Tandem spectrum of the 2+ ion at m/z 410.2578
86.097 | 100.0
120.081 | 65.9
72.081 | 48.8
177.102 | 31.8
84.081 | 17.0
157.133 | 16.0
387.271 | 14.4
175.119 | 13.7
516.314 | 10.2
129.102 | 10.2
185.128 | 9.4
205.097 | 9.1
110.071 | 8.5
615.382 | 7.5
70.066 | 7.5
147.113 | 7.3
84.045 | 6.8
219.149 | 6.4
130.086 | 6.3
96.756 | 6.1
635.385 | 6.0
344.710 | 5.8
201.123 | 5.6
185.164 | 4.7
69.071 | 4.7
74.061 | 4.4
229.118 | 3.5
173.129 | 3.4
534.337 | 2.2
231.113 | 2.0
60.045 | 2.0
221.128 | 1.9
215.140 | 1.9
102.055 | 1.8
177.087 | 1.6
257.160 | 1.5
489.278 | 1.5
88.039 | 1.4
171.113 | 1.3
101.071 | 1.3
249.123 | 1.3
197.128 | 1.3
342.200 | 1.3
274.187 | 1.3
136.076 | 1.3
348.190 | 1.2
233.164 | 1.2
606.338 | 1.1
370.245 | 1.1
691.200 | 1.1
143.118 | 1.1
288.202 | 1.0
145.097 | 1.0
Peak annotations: 72.081 [imm V] | 74.061 [imm T] | 86.097 [imm L/I] | 120.081 [imm F] | 157.133 [a2] | 175.119 [y1] | 185.128 [b2] | 221.128 [int. TF-CO] | 231.113 [int. TF-H2O] | 249.123 [int. TF] | 288.202 [y2] | 344.710 [y6-H2O++] | 348.190 [int. TFV] | 370.245 [y3-NH3] | 387.271 [y3] | 534.337 [y4] | 635.385 [y5]
Proposed peptides:
- IATFVLR - very likely, 95%
Modifications: none
Formula: C39H66N10O9
Backbone bonds with an ion: 5 of 6
Protein match: NADH dehydrogenase [ubiquinone] 1 alpha subcomplex subunit 9, mitochondrial (TRIADDRAFT_63506, B3RLB8)
Location: 328-334
Residues the ladder does not order: I1-A2

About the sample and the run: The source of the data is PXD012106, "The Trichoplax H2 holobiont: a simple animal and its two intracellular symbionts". The sample analysed here came from Trichoplax sp. H2. Recorded for this sample: material: whole animals. The proteins were cleaved with trypsin. Acquired on Q Exactive with HCD.